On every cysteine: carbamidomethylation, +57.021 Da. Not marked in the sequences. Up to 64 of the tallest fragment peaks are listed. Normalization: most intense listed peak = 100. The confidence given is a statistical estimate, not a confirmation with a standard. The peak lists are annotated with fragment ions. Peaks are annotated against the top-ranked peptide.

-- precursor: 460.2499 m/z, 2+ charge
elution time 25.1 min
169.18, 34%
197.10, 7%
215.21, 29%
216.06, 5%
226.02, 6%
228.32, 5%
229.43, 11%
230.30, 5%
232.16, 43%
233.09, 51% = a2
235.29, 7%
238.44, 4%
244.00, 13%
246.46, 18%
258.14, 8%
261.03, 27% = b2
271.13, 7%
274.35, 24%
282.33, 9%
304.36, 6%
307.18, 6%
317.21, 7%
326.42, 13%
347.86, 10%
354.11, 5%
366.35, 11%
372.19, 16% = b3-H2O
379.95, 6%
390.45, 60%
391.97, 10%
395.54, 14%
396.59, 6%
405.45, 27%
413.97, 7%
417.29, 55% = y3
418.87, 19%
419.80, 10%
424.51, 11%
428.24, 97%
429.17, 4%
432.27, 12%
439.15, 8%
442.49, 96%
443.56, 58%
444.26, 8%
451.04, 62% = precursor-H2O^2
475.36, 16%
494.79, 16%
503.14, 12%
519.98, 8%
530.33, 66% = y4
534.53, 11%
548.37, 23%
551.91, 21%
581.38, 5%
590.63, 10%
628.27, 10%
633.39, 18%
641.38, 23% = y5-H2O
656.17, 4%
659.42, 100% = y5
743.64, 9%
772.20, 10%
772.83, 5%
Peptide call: M[Oxidation]LEILER
Match probability: 98%
Competing matches: none close
Chemical formula: C39H70N10O13S | Theoretical neutral mass: 918.4845 Da | Precursor error: +0.9 ppm | Cleavages seen: 3 of 6 | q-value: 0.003 | Order not shown by the fragments: M1-L2, L5-R7

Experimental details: Species listed for the study: Acetobacterium wieringae and Anaerotignum neopropionicum DSM 3847. Recorded for this sample: strain: Acetobacterium wieringae strain JM + Anaerotignum neopropionicum DSM 3847; material: cell pellet; treatment: carbon monoxide with 20 mM acetate; medium: basal medium with 1 mM formate, 0.1 g/L yeast extract, 20 mM acetate, CO/N2/CO2 (50:30:20) headspace; time: day 4; extract: SDS lysate, in-gel trypsin digest; fraction: gel slice 1. Digested with trypsin. The mass spectrometer used was LTQ Orbitrap, with CID as the fragmentation method. Low-resolution MS/MS; allow 0.5 m/z on fragment masses.